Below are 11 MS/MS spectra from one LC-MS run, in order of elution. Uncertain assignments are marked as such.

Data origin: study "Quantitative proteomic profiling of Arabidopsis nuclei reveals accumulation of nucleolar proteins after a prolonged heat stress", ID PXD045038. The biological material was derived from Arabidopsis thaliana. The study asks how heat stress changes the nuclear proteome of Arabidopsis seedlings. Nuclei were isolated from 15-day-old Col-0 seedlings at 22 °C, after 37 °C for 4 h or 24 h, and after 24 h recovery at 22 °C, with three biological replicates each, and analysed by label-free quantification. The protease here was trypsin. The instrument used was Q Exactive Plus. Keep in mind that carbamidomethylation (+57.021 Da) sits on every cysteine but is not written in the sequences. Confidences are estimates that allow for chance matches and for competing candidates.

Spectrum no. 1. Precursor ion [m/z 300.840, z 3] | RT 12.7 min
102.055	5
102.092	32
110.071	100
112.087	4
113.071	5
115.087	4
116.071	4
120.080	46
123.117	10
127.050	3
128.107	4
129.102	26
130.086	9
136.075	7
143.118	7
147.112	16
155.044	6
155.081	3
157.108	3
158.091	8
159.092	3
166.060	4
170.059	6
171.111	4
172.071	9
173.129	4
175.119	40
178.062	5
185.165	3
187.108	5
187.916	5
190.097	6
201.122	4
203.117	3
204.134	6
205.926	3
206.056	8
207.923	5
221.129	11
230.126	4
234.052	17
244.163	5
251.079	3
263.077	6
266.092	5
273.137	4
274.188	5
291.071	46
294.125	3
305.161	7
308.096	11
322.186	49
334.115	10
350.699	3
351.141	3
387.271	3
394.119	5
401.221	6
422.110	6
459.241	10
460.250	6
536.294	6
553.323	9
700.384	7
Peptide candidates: {"VTFH(ox)RPK": "likely, 65%"}
Matched peaks:
| m/z | ion |
|---|---|
| 110.071 | H immonium |
| 112.087 | R-NH3 immonium |
| 120.080 | F immonium |
| 129.102 | y1-H2O+ |
| 130.086 | y1-NH3+ |
| 147.112 | y1+ |
| 173.129 | a2+ |
| 201.122 | b2+ |
| 244.163 | y2+ |
| 350.699 | y5++ |
| 401.221 | y6++ |
| 536.294 | y4-NH3+ |
| 553.323 | y4+ |
| 700.384 | y5+ |

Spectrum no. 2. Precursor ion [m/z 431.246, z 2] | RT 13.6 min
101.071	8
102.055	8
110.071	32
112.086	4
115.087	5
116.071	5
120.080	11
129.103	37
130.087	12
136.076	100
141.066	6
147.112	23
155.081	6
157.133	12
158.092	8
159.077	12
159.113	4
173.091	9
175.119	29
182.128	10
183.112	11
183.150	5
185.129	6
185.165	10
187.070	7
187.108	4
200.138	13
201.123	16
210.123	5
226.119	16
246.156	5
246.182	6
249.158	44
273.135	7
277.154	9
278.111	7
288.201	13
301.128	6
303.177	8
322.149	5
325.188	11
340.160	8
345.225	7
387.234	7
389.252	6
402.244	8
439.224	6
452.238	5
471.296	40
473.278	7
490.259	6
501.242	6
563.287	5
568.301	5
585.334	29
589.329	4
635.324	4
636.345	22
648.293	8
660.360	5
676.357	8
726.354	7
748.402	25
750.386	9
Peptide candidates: {"IYNPQVK": "confident, 98%"}
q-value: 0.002 | Specificity: one end was not made by the enzyme
Matched peaks:
| m/z | ion |
|---|---|
| 101.071 | Q immonium |
| 129.103 | y1-H2O+ |
| 130.087 | y1-NH3+ |
| 136.076 | Y immonium |
| 147.112 | y1+ |
| 246.182 | y2+ |
| 249.158 | a2+ |
| 277.154 | b2+ |
| 325.188 | internal PQV |
| 340.160 | internal NPQ |
| 471.296 | y4+ |
| 568.301 | y5-NH3+ |
| 585.334 | y5+ |
| 748.402 | y6+ |

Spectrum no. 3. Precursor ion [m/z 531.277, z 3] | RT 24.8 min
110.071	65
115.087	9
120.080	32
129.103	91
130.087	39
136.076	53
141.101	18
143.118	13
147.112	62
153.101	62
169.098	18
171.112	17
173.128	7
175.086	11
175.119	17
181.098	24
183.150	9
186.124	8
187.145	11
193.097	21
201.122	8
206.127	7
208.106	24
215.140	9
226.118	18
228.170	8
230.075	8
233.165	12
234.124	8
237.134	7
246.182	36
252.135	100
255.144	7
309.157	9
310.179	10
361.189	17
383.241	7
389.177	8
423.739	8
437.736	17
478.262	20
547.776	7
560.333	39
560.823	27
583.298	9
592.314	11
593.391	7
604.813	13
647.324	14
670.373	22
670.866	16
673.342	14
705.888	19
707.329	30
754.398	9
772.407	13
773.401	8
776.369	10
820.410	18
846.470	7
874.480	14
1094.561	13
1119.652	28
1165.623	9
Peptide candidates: {"GKW(ox)SSPLIDNPAYK": "likely, 65%"}
Matched peaks:
| m/z | ion |
|---|---|
| 129.103 | y1-H2O+ |
| 130.087 | y1-NH3+ |
| 136.076 | Y immonium |
| 147.112 | y1+ |
| 169.098 | b2-NH3+ |
| 186.124 | b2+ |
| 310.179 | y2+ |
| 478.262 | y4+ |
| 592.314 | y5+ |
| 707.329 | y6+ |
| 754.398 | b7-H2O+ |
| 772.407 | b7+ |
| 820.410 | y7+ |

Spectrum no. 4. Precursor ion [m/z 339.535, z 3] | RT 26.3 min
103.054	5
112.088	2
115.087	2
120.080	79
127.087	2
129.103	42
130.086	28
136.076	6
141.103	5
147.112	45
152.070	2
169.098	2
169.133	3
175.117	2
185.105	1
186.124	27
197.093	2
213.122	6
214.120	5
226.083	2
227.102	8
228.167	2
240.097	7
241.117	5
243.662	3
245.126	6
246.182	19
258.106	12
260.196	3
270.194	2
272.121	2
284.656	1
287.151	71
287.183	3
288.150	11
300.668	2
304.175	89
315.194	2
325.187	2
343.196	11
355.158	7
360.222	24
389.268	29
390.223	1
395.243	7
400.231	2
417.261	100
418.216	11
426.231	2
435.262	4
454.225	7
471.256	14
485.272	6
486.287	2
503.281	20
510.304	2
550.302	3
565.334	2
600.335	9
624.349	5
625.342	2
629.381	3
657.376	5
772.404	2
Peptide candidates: {"FRLPE(me)NVK": "probable, 90%"}
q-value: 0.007
Matched peaks:
| m/z | ion |
|---|---|
| 112.088 | R-NH3 immonium |
| 120.080 | F immonium |
| 129.103 | y1-H2O+ |
| 130.086 | y1-NH3+ |
| 147.112 | y1+ |
| 186.124 | internal NV-CO |
| 213.122 | internal PE(me)-CO |
| 214.120 | internal NV |
| 240.097 | internal E(me)N-H2O |
| 241.117 | internal PE(me) |
| 246.182 | y2+ |
| 258.106 | internal E(me)N |
| 270.194 | internal RL |
| 287.151 | b2-NH3+ |
| 300.668 | y5++ |
| 304.175 | b2+ |
| 343.196 | y3-NH3+ |
| 355.158 | internal PE(me)N |
| 360.222 | y3+ |
| 389.268 | a3+ |
| 400.231 | b3-NH3+ |
| 417.261 | b3+ |
| 435.262 | y7++ |
| 454.225 | internal PE(me)NV |
| 485.272 | y4-H2O+ |
| 503.281 | y4+ |
| 510.304 | internal RLPE(me) |
| 600.335 | y5+ |
| 657.376 | b5+ |

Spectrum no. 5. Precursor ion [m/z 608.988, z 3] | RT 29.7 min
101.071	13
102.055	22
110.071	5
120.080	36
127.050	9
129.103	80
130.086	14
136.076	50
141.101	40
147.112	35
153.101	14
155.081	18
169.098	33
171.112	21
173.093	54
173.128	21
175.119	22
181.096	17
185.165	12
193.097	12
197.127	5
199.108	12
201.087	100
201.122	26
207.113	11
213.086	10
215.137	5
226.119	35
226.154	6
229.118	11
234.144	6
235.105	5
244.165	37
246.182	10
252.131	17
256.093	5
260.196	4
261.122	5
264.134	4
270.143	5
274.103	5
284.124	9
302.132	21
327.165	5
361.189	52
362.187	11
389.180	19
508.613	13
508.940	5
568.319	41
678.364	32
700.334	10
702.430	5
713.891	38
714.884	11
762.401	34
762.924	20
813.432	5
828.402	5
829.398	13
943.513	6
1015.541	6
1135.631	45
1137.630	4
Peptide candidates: {"AETPAGYPCIRPIH(ox)VK": "unlikely, 25%", "AETPAGYP(ox)CIRPIHVK": "unlikely, 5%", "AETPAGYPCIRP(ox)IHVK": "unlikely, 5%"}
These differ only in where the modification sits.
Matched peaks, taking the likeliest candidate:
| m/z | ion |
|---|---|
| 102.055 | E immonium |
| 110.071 | H immonium |
| 129.103 | y1-H2O+ |
| 130.086 | y1-NH3+ |
| 136.076 | Y immonium |
| 147.112 | y1+ |
| 173.093 | a2+ |
| 201.087 | b2+ |
| 226.119 | internal PAG |
| 246.182 | y2+ |
| 252.131 | internal TPA-H2O |
| 270.143 | internal TPA |
| 284.124 | b3-H2O+ |
| 302.132 | b3+ |
| 327.165 | internal TPAG |
| 389.180 | internal PAGY |
| 568.319 | y9++ |
| 678.364 | y11++ |
| 713.891 | y12++ |
| 762.401 | y13++ |
| 1135.631 | y9+ |

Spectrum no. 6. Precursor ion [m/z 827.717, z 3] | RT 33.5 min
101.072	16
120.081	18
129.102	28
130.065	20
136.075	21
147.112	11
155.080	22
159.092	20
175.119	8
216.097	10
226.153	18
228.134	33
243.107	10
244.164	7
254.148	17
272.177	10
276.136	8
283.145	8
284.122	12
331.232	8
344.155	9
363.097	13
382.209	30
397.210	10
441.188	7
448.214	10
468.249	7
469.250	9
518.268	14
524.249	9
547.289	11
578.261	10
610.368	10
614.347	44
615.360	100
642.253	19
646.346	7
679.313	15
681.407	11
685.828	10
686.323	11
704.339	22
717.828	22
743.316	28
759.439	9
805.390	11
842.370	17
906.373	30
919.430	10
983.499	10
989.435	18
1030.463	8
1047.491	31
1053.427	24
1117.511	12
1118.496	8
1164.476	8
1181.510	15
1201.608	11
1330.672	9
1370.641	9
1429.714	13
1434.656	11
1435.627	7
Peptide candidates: {"KM(ox)ELWTNQPGVQFYTSNMM(diox)K": "possible, 45%", "KM(ox)ELWTNQPGVQFYTSNM(diox)MK": "possible, 45%"}
These differ only in where the modification sits.
Matched peaks, taking the likeliest candidate:
| m/z | ion |
|---|---|
| 101.072 | Q immonium |
| 120.081 | F immonium |
| 129.102 | y1-H2O+ |
| 136.075 | Y immonium |
| 147.112 | y1+ |
| 159.092 | W immonium |
| 254.148 | internal PGV |
| 276.136 | b2+ |
| 344.155 | internal TNQ |
| 382.209 | internal QPGV |
| 441.188 | y3+ |
| 518.268 | b4+ |
| 524.249 | b8++ |
| 642.253 | y5+ |
| 686.323 | b5-H2O+ |
| 704.339 | b5+ |
| 717.828 | y12++ |
| 743.316 | y6+ |
| 805.390 | b6+ |
| 906.373 | y7+ |
| 919.430 | b7+ |
| 983.499 | b8-CH4SO+ |
| 1030.463 | b8-NH3+ |
| 1047.491 | b8+ |
| 1053.427 | y8+ |
| 1164.476 | y9-NH3+ |
| 1181.510 | y9+ |
| 1434.656 | y12+ |

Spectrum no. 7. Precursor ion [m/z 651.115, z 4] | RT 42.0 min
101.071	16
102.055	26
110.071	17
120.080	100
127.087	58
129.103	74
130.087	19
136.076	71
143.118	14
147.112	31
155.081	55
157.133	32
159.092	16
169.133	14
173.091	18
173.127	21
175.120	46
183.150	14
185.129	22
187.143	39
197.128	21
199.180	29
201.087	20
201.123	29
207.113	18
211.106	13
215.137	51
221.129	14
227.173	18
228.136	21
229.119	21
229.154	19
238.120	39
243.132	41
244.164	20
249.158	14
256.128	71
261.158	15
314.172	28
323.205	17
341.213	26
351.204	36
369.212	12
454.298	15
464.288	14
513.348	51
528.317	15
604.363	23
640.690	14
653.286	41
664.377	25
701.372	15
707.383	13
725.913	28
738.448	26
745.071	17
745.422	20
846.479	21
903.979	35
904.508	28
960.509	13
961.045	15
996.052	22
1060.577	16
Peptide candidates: {"GPTLLEALDQINEPK(me)RPSDKPLR": "unlikely, 35%", "GPTLLEALDQINEPKRPSD(me)KPLR": "unlikely, 30%", "GPTLLEALDQINE(me)PKRPSDKPLR": "unlikely, 15%"}
These differ only in where the modification sits.
Matched peaks, taking the likeliest candidate:
| m/z | ion |
|---|---|
| 101.071 | Q immonium |
| 102.055 | E immonium |
| 127.087 | a2+ |
| 155.081 | b2+ |
| 175.120 | y1+ |
| 228.136 | a3+ |
| 238.120 | b3-H2O+ |
| 256.128 | b3+ |
| 314.172 | internal LEA |
| 351.204 | b4-H2O+ |
| 369.212 | b4+ |
| 464.288 | b5-H2O+ |
| 513.348 | y4+ |
| 604.363 | y10++ |
| 640.690 | y16+++ |
| 664.377 | y17+++ |
| 707.383 | y18+++ |
| 725.913 | y12++ |
| 745.071 | y19+++ |
| 846.479 | y14++ |
| 903.979 | y15++ |
| 996.052 | y17++ |
| 1060.577 | y18++ |

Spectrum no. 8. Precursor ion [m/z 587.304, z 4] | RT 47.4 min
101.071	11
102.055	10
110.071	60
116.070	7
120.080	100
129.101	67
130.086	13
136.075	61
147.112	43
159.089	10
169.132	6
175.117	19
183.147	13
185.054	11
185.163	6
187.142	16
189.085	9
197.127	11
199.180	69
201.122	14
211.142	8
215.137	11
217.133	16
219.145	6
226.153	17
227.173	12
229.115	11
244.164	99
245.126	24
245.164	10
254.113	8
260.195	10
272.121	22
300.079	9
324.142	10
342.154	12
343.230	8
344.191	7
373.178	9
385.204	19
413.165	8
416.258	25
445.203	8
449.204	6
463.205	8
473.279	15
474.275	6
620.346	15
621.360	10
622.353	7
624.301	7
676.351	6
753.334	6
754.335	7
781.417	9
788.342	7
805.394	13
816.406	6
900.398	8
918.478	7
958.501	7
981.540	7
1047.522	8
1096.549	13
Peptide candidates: {"IIGFHGFAGNHVN(deam)SIGAYFVPK": "likely, 80%", "IIGFHGFAGN(deam)HVNSIGAYFVPK": "unlikely, 5%"}
These differ only in where the modification sits.
Species: Arabidopsis thaliana
Matched peaks, taking the likeliest candidate:
| m/z | ion |
|---|---|
| 110.071 | H immonium |
| 120.080 | F immonium |
| 129.101 | y1-H2O+ |
| 130.086 | y1-NH3+ |
| 136.075 | Y immonium |
| 147.112 | y1+ |
| 169.132 | internal VP-CO |
| 197.127 | internal VP |
| 199.180 | a2+ |
| 201.122 | internal SI |
| 226.153 | y2-H2O+ |
| 227.173 | b2+ |
| 244.164 | y2+ |
| 342.154 | internal GFH |
| 343.230 | y3+ |
| 344.191 | internal FVP |
| 781.417 | y7+ |
| 981.540 | y9+ |
| 1096.549 | y10+ |

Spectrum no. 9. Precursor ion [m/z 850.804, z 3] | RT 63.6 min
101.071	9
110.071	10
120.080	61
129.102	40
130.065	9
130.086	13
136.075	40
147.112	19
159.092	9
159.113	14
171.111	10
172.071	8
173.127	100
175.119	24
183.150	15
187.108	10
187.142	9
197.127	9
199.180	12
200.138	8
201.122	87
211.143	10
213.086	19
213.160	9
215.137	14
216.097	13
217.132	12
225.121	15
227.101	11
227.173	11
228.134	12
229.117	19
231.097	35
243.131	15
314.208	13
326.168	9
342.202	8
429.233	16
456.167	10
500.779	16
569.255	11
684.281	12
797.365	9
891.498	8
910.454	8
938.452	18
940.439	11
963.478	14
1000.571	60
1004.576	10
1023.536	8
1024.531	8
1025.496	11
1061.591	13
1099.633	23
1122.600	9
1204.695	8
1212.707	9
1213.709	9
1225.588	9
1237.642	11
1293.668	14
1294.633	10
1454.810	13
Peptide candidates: {"SLIDPDGGELVELIVPETEIGVKK": "probable, 90%"}
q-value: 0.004 | Specificity: one end was not made by the enzyme
Matched peaks:
| m/z | ion |
|---|---|
| 129.102 | y1-H2O+ |
| 130.086 | y1-NH3+ |
| 147.112 | y1+ |
| 173.127 | a2+ |
| 201.122 | b2+ |
| 314.208 | b3+ |
| 326.168 | internal IDP |
| 342.202 | internal LID |
| 429.233 | b4+ |
| 456.167 | internal PDGGE |
| 500.779 | y9++ |
| 569.255 | internal PDGGEL |
| 1000.571 | y9+ |
| 1061.591 | y20++ |
| 1099.633 | y10+ |
| 1212.707 | y11+ |
| 1213.709 | y11+ iso1 |
| 1225.588 | b12+ |

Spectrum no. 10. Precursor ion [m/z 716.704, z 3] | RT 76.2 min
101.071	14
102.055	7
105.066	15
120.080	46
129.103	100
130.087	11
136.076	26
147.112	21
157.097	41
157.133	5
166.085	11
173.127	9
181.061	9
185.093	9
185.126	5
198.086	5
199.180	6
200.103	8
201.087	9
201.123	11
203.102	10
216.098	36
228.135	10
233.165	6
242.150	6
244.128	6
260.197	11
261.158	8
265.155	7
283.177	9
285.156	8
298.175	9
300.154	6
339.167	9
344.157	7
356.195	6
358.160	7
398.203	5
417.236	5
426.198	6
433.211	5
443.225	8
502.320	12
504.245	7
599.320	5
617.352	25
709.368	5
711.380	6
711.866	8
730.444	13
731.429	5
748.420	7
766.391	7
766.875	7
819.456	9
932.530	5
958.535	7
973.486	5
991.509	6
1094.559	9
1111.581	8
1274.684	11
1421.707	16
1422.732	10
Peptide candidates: {"GVSQAGVQFYH(ox)DLIDELIK": "probable, 90%"}
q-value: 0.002
Matched peaks:
| m/z | ion |
|---|---|
| 101.071 | Q immonium |
| 102.055 | E immonium |
| 120.080 | F immonium |
| 129.103 | a2+ |
| 130.087 | y1-NH3+ |
| 136.076 | Y immonium |
| 147.112 | y1+ |
| 157.097 | b2+ |
| 198.086 | internal SQ-H2O |
| 200.103 | internal QA |
| 216.098 | internal SQ |
| 228.135 | internal VQ |
| 244.128 | b3+ |
| 260.197 | y2+ |
| 285.156 | internal GVQ |
| 344.157 | internal SQAG |
| 356.195 | internal QAGV |
| 358.160 | internal IDE |
| 426.198 | b5-NH3+ |
| 443.225 | b5+ |
| 502.320 | y4+ |
| 599.320 | b7+ |
| 617.352 | y5+ |
| 709.368 | b8-H2O+ |
| 711.380 | y11++ |
| 730.444 | y6+ |
| 766.391 | b14++ |
| 766.875 | y12-NH3++ |
| 958.535 | y8+ |
| 1094.559 | y9-NH3+ |
| 1111.581 | y9+ |
| 1274.684 | y10+ |
| 1421.707 | y11+ |

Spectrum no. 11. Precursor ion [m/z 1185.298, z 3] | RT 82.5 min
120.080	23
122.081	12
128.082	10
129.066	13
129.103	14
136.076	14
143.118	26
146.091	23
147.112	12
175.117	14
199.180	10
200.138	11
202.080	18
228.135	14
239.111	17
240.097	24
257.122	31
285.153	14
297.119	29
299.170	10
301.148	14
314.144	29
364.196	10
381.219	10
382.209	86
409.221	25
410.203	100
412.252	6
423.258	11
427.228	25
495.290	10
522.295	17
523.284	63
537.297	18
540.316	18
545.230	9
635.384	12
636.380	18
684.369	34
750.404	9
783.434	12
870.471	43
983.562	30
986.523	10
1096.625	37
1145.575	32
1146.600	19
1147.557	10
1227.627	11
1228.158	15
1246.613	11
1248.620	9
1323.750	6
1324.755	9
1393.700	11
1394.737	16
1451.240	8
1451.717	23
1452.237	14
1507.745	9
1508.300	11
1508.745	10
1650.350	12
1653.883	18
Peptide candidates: {"QQGILIN(deam)GQFPGPHIDAITNDNIIISVFNYLK": "likely, 70%"}
Matched peaks:
| m/z | ion |
|---|---|
| 120.080 | F immonium |
| 129.103 | y1-H2O+ |
| 136.076 | Y immonium |
| 147.112 | y1+ |
| 200.138 | internal NI-CO |
| 228.135 | internal NI |
| 239.111 | b2-H2O+ |
| 240.097 | b2-NH3+ |
| 257.122 | b2+ |
| 297.119 | b3-NH3+ |
| 299.170 | internal QGI |
| 314.144 | b3+ |
| 409.221 | b4-H2O+ |
| 410.203 | b4-NH3+ |
| 412.252 | internal QGIL |
| 423.258 | y3+ |
| 427.228 | b4+ |
| 522.295 | b5-H2O+ |
| 523.284 | b5-NH3+ |
| 537.297 | y4+ |
| 540.316 | b5+ |
| 635.384 | b6-H2O+ |
| 636.380 | b6-NH3+ |
| 684.369 | y5+ |
| 750.404 | b7-H2O+ |
| 783.434 | y6+ |
| 870.471 | y7+ |
| 983.562 | y8+ |
| 1096.625 | y9+ |
| 1323.750 | y11+ |
| 1324.755 | y11+ iso1 |
| 1451.240 | y26++ |
| 1653.883 | y14+ |